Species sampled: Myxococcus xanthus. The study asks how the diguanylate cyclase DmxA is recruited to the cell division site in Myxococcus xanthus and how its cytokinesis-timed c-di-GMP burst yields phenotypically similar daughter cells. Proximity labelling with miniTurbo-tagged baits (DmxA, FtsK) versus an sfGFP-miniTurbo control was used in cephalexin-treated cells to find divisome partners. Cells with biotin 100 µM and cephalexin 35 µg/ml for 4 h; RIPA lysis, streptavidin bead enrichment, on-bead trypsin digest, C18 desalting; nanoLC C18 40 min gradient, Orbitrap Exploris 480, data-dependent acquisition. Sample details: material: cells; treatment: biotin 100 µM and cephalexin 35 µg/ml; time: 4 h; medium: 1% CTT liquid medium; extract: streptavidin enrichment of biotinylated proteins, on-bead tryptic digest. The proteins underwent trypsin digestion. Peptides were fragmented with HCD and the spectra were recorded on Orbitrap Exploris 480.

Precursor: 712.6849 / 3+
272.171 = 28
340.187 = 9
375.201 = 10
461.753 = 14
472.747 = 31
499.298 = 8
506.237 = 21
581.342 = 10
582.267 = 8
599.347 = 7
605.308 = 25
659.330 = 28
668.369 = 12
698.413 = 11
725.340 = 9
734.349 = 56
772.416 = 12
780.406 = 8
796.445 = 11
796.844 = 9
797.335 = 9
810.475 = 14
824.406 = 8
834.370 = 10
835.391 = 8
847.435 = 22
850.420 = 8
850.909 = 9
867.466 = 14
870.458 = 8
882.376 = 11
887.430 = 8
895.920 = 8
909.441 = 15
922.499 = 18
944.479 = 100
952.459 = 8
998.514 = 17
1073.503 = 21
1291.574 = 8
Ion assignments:
659.330 y(5)
272.171 y(2)
1073.503 y(9)
772.416 y(6)
698.413 b(7)
887.430 y(7)
499.298 y(4)
1291.574 y(11)
599.347 b(6)
Best hit: IIVTDGVFSMEGDIC(cam)NLPR
Confidence: secure, 99%
Formula: C92H150N24O30S2
Theoretical neutral mass: 2135.0391 Da
Cleavages seen: 9 of 18
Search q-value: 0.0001
Looks chimeric with: VVPHAFEEPKYFEGC(cam)LPIEVMAER, 4+, precursor 712.60. Ions: y(3) 375.201, y(4) 506.237, y(5) 605.308, y(6) 734.349, b(7) 780.406, y(7) 847.435, b(8) 909.441